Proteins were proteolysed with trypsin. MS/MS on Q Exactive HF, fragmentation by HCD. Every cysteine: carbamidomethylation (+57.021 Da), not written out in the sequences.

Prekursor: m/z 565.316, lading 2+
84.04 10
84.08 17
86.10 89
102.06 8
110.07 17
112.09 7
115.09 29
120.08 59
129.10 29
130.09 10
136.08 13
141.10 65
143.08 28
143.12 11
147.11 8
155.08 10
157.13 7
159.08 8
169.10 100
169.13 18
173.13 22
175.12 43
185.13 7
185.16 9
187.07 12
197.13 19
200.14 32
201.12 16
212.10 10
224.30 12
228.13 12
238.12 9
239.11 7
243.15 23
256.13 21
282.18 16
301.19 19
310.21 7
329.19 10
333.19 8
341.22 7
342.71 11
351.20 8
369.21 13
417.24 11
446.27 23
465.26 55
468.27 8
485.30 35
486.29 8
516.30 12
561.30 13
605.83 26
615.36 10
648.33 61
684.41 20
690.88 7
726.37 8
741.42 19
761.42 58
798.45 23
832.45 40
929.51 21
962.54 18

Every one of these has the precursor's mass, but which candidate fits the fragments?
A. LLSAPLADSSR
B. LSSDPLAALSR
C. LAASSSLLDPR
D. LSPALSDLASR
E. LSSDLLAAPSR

Answer: D (LSPALSDLASR).

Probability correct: 0.99
Ions assigned: imm. L/I (86.10), imm. R-NH3 (112.09), a2 (173.13), y1 (175.12), b2 (201.12), internal SPA-H2O (238.12), internal SPA (256.13), internal PAL (282.18), y3 (333.19), a4 (341.22), b4-H2O (351.20), b4 (369.21), y4 (446.27), y9++ (465.26), y5 (561.30), y6 (648.33), y7 (761.42), y8 (832.45), y9 (929.51)